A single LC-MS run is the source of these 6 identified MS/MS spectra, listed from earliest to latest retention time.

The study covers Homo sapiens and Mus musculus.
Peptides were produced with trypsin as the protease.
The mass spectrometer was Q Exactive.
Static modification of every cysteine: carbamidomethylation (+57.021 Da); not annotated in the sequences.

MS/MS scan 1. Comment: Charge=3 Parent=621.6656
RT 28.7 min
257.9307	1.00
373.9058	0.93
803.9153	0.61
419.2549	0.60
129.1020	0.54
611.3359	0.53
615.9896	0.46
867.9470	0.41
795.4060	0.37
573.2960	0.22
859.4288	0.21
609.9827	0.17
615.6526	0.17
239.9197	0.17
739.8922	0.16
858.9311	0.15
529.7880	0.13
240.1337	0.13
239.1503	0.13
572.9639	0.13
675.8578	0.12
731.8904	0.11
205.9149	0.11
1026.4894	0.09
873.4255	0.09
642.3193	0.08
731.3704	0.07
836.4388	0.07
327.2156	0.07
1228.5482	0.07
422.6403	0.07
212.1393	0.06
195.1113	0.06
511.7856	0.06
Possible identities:
- KQQQEPTGEPSPKRPR - 90%
Interpreted peaks: 239.1503 [b2-18] | 240.1337 [b2-17] | 327.2156 [y5^2+] | 419.2549 [y7^2+] | 611.3359 [y11^2+] | 615.6526 [parent-18^3+] | 615.9896 [parent-17^3+] | 642.3193 [b5] | 675.8578 [y12^2+] | 731.3704 [y13-17^2+] | 739.8922 [y13^2+] | 795.4060 [y14-17^2+] | 803.9153 [y14^2+] | 858.9311 [y15-18^2+] | 859.4288 [y15-17^2+] | 867.9470 [y15^2+] | 1026.4894 [b9]

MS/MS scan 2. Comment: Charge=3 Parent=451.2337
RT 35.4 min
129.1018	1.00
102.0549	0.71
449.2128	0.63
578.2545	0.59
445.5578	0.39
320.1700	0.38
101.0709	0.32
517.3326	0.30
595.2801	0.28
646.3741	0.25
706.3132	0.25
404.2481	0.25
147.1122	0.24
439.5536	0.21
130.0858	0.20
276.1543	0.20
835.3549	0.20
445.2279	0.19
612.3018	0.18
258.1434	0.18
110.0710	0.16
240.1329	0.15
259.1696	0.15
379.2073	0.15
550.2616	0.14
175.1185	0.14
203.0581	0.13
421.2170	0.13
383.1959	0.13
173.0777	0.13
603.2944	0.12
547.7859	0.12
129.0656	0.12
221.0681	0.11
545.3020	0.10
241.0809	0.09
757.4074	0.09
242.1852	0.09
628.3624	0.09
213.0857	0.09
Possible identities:
- RYEEQELKEK - 99%
Interpreted peaks: 101.0709 [imm(Q)] | 102.0549 [imm(E)] | 129.1018 [y1-18] | 130.0858 [y1-17] | 147.1122 [y1] | 242.1852 [int(LK)] | 258.1434 [y2-18] | 259.1696 [y4^2+] | 276.1543 [y2] | 320.1700 [b2] | 379.2073 [y6-17^2+] | 404.2481 [y3] | 421.2170 [a3] | 445.2279 [parent-18^3+] | 445.5578 [parent-17^3+] | 449.2128 [b3] | 517.3326 [y4] | 550.2616 [a4] | 578.2545 [b4] | 603.2944 [b9^2+] | 628.3624 [y5-18] | 646.3741 [y5] | 706.3132 [b5] | 757.4074 [y6-17] | 835.3549 [b6]

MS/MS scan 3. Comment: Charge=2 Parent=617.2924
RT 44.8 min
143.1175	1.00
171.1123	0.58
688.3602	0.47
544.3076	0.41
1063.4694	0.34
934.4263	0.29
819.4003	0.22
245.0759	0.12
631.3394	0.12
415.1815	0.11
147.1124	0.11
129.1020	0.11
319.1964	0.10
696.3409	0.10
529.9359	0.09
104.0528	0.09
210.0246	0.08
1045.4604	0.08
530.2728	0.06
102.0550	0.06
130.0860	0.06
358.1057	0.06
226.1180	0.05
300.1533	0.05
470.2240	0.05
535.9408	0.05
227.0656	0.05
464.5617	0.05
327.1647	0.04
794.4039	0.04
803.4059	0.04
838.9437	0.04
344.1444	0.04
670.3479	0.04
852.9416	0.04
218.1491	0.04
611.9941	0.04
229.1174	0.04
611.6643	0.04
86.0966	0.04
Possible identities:
- AVEDMGSPQTAK - 99%
Interpreted peaks: 102.0550 [imm(E)] | 104.0528 [imm(M)] | 129.1020 [y1-18] | 130.0860 [y1-17] | 143.1175 [a2] | 147.1124 [y1] | 171.1123 [b2] | 218.1491 [y2] | 226.1180 [int(PQ)] | 227.0656 [int(ED-18)] | 229.1174 [int(VE)] | 245.0759 [int(ED)] | 300.1533 [b3] | 319.1964 [y3] | 327.1647 [int(PQT)] | 344.1444 [int(VED)] | 415.1815 [b4] | 544.3076 [y5] | 631.3394 [y6] | 670.3479 [y7-18] | 688.3602 [y7] | 819.4003 [y8] | 934.4263 [y9] | 1045.4604 [y10-18] | 1063.4694 [y10]

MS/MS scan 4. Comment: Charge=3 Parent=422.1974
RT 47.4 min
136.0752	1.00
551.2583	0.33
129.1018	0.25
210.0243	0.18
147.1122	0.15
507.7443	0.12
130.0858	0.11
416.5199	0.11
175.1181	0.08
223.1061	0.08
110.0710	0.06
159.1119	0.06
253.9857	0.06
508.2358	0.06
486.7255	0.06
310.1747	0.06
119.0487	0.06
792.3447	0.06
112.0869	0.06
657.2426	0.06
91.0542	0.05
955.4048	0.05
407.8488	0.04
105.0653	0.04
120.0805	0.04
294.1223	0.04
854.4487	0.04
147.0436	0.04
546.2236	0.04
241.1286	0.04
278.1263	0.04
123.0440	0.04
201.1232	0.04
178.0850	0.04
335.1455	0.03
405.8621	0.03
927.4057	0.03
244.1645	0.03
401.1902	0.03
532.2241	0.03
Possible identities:
- TLDDM[+15.9949]ISYYK - 90%
Interpreted peaks: 129.1018 [y1-18] | 130.0858 [y1-17] | 136.0752 [imm(Y)] | 147.1122 [y1] | 201.1232 [int(IS)] | 310.1747 [y2] | 416.5199 [parent-17^3+] | 792.3447 [b7] | 955.4048 [b8]

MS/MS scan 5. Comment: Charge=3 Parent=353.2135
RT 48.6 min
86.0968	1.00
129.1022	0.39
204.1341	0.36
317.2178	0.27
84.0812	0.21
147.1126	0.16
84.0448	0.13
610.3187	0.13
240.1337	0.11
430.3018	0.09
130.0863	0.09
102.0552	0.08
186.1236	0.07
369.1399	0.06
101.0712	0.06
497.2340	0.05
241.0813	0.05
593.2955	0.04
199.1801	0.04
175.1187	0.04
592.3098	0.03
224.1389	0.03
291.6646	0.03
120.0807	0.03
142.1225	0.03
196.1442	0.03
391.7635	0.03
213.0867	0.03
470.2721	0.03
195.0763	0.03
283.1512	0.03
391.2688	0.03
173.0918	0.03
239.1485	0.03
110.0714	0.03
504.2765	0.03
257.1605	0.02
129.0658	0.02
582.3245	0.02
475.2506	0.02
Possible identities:
- EEQKIILGK - 99%
Interpreted peaks: 84.0448 [imm(E-18)] | 84.0812 [imm(K-17)] | 86.0968 [imm(L/I)] | 101.0712 [imm(Q)] | 102.0552 [a1] | 129.1022 [y1-18] | 130.0863 [y1-17] | 147.1126 [y1] | 186.1236 [y2-18] | 204.1341 [y2] | 241.0813 [b2-18] | 257.1605 [int(QK)] | 317.2178 [y3] | 369.1399 [b3-18] | 391.7635 [y7-17^2+] | 430.3018 [y4] | 497.2340 [b4-18] | 610.3187 [b5-18]

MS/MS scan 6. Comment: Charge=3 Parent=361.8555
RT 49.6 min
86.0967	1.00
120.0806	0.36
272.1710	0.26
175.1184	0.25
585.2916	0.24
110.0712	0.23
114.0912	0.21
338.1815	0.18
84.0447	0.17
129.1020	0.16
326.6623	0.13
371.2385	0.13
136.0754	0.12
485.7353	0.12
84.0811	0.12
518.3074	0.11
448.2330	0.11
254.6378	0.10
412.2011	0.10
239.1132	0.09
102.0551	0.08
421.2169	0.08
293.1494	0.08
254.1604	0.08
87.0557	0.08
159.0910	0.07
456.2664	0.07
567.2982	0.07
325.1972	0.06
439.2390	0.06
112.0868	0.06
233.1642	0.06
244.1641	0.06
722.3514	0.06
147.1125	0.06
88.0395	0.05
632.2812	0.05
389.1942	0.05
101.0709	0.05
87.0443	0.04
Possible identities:
- IFTHHLCR - 99%
Interpreted peaks: 86.0967 [imm(L/I)] | 110.0712 [imm(H)] | 112.0868 [imm(R-17)] | 120.0806 [imm(F)] | 175.1184 [y1] | 233.1642 [a2] | 239.1132 [int(TH)] | 293.1494 [y4^2+] | 412.2011 [y6^2+] | 448.2330 [y3] | 485.7353 [y7^2+] | 585.2916 [y4] | 722.3514 [y5]
Further peaks fit a co-eluting peptide: RPANQFVPR [z=3] - 254.1604 [b2] | 272.1710 [y2] | 325.1972 [b3] | 371.2385 [y3] | 439.2390 [b4] | 518.3074 [y4] | 567.2982 [b5]